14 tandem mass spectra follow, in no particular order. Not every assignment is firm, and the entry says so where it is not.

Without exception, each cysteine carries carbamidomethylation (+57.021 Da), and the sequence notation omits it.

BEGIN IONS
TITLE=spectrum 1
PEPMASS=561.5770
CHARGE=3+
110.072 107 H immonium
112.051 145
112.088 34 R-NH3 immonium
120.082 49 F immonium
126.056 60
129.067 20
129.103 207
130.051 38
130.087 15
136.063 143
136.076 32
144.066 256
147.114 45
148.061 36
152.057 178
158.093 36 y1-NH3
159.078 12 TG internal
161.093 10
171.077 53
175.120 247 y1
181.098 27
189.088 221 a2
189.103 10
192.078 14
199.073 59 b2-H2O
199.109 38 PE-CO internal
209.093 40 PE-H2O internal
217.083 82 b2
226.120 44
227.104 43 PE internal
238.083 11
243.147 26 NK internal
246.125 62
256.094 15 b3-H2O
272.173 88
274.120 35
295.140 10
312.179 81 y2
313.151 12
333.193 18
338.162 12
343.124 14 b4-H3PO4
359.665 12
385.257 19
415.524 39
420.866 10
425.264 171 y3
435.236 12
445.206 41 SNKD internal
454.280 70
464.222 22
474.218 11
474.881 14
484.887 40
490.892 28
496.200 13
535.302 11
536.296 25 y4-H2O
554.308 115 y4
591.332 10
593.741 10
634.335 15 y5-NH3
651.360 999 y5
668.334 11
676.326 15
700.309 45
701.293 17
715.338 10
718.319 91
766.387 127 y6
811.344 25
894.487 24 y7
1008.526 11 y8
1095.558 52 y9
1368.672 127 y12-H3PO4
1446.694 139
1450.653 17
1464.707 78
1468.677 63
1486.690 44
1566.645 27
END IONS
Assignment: DTGS[+79.9663]FSNKDPELHR
Estimated confidence: good, 95%
Alternative assignments: none

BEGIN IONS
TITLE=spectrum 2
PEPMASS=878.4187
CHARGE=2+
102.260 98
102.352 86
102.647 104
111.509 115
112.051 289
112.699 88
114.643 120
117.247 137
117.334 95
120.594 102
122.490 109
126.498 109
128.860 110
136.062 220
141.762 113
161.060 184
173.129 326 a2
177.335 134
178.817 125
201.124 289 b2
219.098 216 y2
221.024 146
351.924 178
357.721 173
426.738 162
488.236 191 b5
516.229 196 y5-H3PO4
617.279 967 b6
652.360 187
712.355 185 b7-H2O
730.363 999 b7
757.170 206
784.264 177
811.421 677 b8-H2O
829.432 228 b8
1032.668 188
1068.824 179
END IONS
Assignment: TVSEAEIVVLTVS[+79.9663]EAE
Estimated confidence: fair, 80%
Alternative assignments: TVSEAEIVVLT[+79.9663]VSEAE (speculative, 10%)
Positional isomers that this scan does not fully resolve.

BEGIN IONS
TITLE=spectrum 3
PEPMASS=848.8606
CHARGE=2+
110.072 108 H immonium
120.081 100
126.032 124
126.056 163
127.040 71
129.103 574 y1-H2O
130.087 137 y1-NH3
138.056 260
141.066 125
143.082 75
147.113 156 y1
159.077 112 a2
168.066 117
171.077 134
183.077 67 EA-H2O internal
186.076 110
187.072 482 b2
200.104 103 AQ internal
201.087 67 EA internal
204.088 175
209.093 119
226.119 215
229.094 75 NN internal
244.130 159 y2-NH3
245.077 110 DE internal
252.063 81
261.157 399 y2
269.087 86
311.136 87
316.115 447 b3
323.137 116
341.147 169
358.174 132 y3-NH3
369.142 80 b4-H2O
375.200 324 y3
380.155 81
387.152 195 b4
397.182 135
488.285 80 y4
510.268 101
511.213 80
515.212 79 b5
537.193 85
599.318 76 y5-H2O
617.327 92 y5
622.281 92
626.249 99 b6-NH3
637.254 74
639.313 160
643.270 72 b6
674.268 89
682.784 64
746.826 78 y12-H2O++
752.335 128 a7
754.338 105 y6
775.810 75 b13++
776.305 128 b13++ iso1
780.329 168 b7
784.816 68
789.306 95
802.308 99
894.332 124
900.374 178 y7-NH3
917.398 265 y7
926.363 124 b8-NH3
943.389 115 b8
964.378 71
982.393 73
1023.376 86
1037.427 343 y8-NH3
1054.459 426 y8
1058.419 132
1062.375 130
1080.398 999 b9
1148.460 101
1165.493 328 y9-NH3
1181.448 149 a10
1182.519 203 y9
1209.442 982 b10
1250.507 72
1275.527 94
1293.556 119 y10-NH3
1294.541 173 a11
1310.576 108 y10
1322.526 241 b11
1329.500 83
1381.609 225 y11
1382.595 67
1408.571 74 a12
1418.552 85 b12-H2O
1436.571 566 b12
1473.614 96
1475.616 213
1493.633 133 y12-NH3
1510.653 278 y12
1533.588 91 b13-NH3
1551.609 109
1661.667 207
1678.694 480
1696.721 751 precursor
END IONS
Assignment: ADEAQQHYDEINNK with a sodium ion in place of a proton (+21.982 Da); the site is not settled
Estimated confidence: good, 90%
Alternative assignments: none

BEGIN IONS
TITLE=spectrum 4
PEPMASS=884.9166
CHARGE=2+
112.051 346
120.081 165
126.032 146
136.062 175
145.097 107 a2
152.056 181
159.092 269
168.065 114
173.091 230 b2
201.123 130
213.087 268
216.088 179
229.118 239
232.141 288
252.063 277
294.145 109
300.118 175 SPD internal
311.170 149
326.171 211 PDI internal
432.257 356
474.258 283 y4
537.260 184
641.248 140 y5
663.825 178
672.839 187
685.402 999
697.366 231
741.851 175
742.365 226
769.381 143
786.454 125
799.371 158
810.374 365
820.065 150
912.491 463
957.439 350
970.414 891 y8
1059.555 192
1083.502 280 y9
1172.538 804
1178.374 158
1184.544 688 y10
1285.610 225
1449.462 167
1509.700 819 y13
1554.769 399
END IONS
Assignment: TASPDITIDITS[+79.9663]PTEK
Estimated confidence: fair, 75%
Alternative assignments: none

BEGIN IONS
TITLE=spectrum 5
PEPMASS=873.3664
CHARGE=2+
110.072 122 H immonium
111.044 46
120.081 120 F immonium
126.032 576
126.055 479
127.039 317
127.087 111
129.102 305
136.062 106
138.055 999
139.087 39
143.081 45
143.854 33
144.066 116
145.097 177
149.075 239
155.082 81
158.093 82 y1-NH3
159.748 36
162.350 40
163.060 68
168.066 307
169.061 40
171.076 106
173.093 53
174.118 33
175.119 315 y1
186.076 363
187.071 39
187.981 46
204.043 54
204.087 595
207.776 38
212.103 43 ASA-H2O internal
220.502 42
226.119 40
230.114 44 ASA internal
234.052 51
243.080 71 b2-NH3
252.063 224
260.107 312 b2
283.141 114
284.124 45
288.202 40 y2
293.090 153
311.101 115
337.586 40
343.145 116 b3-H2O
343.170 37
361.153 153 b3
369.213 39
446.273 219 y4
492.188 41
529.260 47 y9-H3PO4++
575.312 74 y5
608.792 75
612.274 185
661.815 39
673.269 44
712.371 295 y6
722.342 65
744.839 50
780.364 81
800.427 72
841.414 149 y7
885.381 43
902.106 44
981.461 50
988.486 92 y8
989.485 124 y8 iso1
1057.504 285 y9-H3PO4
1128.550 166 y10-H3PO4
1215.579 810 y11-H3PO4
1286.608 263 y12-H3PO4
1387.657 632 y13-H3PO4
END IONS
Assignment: MQTASAS[+79.9663]FEHEASIR with an M+1 precursor
Estimated confidence: good, 90%
Alternative assignments: none

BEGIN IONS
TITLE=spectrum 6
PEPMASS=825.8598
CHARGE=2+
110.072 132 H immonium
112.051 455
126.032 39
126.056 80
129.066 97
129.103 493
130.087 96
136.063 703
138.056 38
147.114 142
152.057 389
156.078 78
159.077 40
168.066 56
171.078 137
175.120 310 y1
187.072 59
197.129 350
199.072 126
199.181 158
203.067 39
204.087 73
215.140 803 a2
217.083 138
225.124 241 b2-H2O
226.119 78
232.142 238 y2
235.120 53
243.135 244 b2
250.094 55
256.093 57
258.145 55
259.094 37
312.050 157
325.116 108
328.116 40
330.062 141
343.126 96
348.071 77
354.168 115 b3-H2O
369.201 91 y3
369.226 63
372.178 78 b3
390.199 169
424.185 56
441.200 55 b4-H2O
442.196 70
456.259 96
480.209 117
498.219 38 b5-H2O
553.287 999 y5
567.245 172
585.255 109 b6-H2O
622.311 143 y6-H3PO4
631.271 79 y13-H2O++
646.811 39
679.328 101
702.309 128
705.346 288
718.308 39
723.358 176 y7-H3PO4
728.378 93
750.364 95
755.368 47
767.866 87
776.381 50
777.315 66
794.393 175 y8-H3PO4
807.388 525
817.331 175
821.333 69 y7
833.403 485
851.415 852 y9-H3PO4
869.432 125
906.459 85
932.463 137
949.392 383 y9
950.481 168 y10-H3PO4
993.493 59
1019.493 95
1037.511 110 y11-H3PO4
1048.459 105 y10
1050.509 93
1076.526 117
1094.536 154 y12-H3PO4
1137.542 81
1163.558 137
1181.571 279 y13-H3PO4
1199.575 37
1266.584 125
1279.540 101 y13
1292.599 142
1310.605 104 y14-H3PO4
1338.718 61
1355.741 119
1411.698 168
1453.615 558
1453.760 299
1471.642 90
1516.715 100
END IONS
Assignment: EIESGSVGATS[+79.9663]PSHGR
Estimated confidence: firm, 98%
Alternative assignments: none

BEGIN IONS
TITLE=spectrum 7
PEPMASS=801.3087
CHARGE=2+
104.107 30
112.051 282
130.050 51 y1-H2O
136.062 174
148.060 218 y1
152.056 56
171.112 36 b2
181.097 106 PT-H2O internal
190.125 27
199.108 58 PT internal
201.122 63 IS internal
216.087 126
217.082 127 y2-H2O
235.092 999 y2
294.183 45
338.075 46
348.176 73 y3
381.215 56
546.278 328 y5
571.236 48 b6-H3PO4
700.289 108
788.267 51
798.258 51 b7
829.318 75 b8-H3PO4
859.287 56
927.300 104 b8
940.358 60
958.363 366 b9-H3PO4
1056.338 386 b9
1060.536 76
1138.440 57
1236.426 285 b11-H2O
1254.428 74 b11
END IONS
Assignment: AVDSS[+79.9663]EEEEPTISE
Estimated confidence: tentative, 50%
Alternative assignments: AVDS[+79.9663]SEEEEPTISE (tentative, 50%)
Positional isomers that this scan does not fully resolve.

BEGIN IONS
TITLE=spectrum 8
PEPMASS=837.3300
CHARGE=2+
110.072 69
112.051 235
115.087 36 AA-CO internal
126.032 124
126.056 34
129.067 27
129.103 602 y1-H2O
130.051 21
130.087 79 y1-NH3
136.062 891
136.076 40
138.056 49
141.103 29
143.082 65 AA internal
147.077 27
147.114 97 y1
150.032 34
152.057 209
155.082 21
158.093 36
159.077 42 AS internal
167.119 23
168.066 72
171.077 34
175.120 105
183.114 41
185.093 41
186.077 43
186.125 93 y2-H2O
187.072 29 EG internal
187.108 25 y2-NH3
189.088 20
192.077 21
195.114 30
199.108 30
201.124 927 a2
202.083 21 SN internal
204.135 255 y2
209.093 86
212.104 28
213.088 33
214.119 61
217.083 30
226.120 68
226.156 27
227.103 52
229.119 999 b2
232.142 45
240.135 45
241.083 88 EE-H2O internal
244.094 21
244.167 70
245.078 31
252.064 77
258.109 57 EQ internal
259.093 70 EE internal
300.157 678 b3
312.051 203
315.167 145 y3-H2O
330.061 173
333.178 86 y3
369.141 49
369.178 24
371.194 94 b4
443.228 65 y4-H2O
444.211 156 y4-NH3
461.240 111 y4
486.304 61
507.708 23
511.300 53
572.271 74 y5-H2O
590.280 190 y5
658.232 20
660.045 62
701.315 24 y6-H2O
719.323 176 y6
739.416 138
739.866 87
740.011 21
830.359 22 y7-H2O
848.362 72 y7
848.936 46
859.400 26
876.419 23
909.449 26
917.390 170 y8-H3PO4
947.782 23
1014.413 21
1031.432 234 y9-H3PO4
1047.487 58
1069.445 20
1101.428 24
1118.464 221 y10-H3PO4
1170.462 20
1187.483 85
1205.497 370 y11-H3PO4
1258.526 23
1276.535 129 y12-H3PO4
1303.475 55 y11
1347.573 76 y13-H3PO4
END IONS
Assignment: DLAASSNS[+79.9663]EEEQEGK
Estimated confidence: good, 95%
Alternative assignments: none

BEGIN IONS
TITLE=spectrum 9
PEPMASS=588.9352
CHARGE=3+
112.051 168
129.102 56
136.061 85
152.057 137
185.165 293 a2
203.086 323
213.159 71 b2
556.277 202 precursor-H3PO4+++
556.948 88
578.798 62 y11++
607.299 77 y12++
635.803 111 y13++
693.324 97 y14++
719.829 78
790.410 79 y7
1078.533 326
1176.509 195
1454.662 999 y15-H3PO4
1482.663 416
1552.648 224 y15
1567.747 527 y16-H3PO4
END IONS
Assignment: VLS[+79.9663]DGGATGHIDNSVSR
Estimated confidence: good, 90%
Alternative assignments: none

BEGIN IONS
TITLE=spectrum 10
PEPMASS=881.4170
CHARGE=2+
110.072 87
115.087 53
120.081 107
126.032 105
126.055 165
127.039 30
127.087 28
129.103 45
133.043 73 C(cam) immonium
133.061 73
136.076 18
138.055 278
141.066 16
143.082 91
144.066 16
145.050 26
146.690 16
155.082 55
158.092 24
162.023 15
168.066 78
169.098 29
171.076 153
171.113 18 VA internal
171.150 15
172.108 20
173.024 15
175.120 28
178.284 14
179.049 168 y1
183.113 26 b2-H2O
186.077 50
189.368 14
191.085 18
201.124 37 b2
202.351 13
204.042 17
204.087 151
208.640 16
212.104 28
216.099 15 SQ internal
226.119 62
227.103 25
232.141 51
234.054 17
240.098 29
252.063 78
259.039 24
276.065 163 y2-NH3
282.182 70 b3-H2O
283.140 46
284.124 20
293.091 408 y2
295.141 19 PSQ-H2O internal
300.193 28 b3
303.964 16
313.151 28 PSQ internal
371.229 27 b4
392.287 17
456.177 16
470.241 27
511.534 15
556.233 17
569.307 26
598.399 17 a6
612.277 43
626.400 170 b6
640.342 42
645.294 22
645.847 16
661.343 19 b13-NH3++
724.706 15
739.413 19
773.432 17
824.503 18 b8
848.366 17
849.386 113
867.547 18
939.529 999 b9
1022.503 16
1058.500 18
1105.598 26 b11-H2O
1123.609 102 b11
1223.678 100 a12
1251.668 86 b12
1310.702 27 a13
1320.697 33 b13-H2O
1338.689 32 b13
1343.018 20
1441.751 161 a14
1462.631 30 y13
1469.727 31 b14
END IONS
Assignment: LSVAVRPTDPSQSMNC
Estimated confidence: firm, 99%
Alternative assignments: none

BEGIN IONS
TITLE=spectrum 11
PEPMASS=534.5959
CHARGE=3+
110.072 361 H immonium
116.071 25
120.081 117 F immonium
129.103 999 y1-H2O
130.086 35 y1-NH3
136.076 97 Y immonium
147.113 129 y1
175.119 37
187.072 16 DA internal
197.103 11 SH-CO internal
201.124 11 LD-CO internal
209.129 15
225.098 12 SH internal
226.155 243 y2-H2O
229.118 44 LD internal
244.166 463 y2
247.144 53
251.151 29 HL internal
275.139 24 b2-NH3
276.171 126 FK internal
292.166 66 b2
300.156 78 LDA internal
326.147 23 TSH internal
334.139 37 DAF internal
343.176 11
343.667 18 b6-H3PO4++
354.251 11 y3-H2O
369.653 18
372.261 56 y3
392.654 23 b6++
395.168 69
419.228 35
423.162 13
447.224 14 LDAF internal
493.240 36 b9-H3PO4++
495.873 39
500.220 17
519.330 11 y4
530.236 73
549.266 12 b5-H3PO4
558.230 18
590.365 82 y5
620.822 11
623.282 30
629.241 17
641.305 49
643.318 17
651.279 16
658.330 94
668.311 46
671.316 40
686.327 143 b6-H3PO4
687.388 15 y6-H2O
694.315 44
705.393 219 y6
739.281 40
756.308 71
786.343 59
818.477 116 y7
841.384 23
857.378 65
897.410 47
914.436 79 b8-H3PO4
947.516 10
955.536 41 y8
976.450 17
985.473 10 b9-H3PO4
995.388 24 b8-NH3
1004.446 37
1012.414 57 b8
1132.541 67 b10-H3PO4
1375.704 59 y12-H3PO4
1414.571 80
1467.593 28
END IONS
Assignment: KYS[+79.9663]TSHLDAFKPK
Estimated confidence: tentative, 55%
Alternative assignments: KYSTS[+79.9663]HLDAFKPK (speculative, 30%); KYST[+79.9663]SHLDAFKPK (speculative, 10%)
Positional isomers that this scan does not fully resolve.

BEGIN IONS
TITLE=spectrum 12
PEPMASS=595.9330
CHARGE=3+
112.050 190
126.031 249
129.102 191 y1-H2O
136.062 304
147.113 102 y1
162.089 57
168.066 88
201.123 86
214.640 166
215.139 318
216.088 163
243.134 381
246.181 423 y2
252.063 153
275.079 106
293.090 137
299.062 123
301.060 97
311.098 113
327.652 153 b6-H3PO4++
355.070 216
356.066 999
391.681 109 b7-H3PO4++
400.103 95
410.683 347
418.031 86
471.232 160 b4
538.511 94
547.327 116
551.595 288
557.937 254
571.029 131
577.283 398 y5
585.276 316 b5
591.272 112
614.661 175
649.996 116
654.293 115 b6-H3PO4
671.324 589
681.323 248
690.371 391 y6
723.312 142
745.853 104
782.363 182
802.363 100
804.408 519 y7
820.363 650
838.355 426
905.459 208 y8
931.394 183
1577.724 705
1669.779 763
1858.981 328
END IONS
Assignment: RDQANS[+79.9663]QTNLTDDVK with an M+1 precursor
Estimated confidence: firm, 99%
Alternative assignments: none

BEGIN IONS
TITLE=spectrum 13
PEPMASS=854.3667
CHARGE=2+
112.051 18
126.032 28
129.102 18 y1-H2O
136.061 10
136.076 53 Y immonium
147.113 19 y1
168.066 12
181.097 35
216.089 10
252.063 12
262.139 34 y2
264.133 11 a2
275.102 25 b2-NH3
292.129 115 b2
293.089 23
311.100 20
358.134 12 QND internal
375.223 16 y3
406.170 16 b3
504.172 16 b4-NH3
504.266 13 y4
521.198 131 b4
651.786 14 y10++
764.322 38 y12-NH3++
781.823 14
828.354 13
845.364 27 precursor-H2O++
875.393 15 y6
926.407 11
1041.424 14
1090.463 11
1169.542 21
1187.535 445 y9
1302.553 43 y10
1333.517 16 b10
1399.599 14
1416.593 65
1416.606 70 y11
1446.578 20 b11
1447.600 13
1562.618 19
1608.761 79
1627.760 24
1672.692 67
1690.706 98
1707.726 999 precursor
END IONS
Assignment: YQNDPSQY[+79.9663]KELDK
Estimated confidence: firm, 99%
Alternative assignments: none

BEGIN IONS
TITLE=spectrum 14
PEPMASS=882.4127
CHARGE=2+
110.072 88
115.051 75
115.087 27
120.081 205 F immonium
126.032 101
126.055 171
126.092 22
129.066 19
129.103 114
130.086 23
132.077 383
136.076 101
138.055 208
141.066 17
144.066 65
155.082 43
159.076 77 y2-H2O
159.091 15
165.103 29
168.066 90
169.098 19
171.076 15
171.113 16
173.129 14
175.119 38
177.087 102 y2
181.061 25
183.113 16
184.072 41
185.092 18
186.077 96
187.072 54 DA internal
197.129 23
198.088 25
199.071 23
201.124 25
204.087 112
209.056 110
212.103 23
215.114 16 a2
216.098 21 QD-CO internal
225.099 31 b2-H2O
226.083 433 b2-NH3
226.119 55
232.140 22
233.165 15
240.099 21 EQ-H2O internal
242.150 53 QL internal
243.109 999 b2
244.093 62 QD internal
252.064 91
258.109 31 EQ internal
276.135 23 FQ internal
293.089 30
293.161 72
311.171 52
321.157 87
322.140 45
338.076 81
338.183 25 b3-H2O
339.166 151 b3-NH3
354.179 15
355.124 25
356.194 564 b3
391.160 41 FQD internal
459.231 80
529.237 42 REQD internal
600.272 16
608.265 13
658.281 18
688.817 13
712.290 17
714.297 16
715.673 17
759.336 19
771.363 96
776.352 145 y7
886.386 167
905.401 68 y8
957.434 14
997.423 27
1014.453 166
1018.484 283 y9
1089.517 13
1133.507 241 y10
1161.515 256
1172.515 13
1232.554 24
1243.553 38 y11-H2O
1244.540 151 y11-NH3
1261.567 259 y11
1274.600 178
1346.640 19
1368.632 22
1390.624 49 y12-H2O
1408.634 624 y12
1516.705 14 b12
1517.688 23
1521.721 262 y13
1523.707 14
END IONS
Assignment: NQLFQDLEREQDASA
Estimated confidence: firm, 99%
Alternative assignments: none

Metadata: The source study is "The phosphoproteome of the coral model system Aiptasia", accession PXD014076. The origin of the sample is Exaiptasia diaphana. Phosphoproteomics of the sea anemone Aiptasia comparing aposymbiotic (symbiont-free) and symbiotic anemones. Urea lysis, FASP trypsin/Lys-C digestion, high pH reversed-phase fractionation, TiO2 phosphopeptide enrichment, nanoLC on C18 with Q Exactive HF (DDA) or Orbitrap Fusion Lumos (DIA). Digestion was done with trypsin. Processing: isotope clusters collapsed and converted to charge 1; other peaks left as measured.